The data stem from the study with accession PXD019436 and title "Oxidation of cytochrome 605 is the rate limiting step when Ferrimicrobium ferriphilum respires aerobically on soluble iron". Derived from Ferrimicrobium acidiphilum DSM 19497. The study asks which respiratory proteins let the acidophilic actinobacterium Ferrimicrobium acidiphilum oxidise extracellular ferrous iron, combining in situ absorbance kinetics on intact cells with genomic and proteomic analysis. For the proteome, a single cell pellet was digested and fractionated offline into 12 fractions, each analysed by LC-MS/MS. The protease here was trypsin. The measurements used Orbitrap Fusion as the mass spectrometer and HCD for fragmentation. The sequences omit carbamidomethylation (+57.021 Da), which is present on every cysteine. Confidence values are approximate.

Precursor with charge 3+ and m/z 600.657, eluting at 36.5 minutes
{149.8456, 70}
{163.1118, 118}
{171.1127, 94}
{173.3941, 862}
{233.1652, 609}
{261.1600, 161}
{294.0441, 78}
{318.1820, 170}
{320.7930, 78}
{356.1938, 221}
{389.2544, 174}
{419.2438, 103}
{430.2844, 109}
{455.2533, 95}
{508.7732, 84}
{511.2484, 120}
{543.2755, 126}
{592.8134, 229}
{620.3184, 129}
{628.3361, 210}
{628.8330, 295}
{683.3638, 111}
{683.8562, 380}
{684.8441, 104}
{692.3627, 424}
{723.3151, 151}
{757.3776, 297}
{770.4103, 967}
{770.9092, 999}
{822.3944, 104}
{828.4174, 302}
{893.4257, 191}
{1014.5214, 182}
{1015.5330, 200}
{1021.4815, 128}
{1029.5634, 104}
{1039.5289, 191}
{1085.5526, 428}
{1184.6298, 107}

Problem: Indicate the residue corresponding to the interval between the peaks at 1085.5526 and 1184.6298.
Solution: A gap of 99.0772 fits valine (V), residue mass 99.0684.

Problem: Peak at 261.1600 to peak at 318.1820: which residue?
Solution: The step is 57.0220; glycine (G) has residue mass 57.0215 and matches it.

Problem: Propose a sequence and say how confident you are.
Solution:
  FLGVQAVASVAHSNPFR (99%)

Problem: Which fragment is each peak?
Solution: int. LG 171.1127 | a2 233.1652 | b2 261.1600 | b3 318.1820 | int. GVQA 356.1938 | y3 419.2438 | y10^2+ 543.2755 | y11^2+ 592.8134 | y5 620.3184 | y12^2+ 628.3361 | y12^2+ iso1 628.8330 | y13-H2O^2+ 683.3638 | y13-NH3^2+ 683.8562 | y13^2+ 692.3627 | y6 757.3776 | y15^2+ 770.4103 | y15^2+ iso1 770.9092 | y7 828.4174 | y9 1014.5214 | y9 iso1 1015.5330 | y10 1085.5526 | y11 1184.6298

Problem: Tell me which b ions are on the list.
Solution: b2 and b3.

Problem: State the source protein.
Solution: Coenzyme A biosynthesis bifunctional protein CoaBC (coaBC, A0A0D8FTT0), residues 10 to 26.

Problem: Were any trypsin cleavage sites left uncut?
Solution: No.

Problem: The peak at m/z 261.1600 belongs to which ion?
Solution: The ion b2 accounts for m/z 261.1600: the first 2 residues (FL), charge 1+.